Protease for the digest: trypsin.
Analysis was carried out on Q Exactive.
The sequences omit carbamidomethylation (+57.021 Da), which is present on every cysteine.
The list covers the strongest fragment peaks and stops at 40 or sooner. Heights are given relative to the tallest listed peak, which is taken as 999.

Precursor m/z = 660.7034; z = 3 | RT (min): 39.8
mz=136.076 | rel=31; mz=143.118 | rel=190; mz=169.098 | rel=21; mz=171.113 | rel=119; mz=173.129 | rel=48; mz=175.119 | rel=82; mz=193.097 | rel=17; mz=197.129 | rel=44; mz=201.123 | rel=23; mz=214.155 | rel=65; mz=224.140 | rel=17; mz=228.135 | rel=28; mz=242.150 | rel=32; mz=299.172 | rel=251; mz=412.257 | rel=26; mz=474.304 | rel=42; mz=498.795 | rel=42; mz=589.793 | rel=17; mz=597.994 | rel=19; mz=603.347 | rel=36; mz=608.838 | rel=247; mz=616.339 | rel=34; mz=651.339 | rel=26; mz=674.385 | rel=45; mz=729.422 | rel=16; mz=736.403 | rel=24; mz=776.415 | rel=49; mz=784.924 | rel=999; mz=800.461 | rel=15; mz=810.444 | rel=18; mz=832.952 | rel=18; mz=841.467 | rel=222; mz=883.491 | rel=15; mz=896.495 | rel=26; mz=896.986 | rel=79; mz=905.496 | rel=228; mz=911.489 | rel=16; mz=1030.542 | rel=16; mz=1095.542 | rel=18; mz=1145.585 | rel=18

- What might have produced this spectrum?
  AVQLPAVRDENLAETVVR (99%)

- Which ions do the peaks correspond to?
  y(1)+: 175.119
y(4)+: 474.304
y(5)+: 603.347
y(6)+: 674.385
y(10)+: 1145.585
y(11)++: 651.339
y(13)++: 736.403
y(14)++: 784.924
y(15)++: 841.467
y(16)++: 905.496
b(2)+: 171.113
b(3)+: 299.172
b(4)+: 412.257
y(14)-NH3++: 776.415
y(15)-NH3++: 832.952
y(16)-H2O++: 896.495
y(16)-NH3++: 896.986
a(2)+: 143.118
int PA: 169.098
int TV-CO: 173.129
int TV: 201.123
int QL-CO: 214.155
int VQ: 228.135
int QL: 242.150

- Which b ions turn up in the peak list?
  b2, b3 and b4.